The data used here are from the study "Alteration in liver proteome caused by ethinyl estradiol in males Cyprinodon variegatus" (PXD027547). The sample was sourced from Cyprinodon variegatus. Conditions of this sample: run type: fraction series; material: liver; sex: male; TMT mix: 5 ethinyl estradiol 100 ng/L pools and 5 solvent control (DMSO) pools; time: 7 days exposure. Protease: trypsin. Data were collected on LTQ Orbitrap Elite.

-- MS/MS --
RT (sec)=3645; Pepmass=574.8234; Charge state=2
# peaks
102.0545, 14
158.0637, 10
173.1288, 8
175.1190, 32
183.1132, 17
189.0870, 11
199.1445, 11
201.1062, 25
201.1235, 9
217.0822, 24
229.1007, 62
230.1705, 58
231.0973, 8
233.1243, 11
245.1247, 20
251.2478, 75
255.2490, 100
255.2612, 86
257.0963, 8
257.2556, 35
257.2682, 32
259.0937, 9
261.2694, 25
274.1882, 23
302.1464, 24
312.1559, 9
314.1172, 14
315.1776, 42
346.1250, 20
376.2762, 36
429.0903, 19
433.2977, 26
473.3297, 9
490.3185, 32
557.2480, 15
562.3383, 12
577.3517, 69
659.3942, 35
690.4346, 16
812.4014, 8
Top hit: ISEELSGGK(+229.16)
P(correct): 50%
Other possibilities: LSEELSGGK(+229.16) - 50%
These differ only by I and L, which have the same mass.
Precursor neutral mass: 1147.632 Da
Annotated peaks, taking the likeliest candidate:
mz,ion
102.0545,E immonium
173.1288,a2
183.1132,b2-H2O
201.1235,b2
230.1705,tag ion
312.1559,b3-H2O
346.1250,internal-SEE
376.2762,y1
433.2977,y2
490.3185,y3
577.3517,y4
690.4346,y5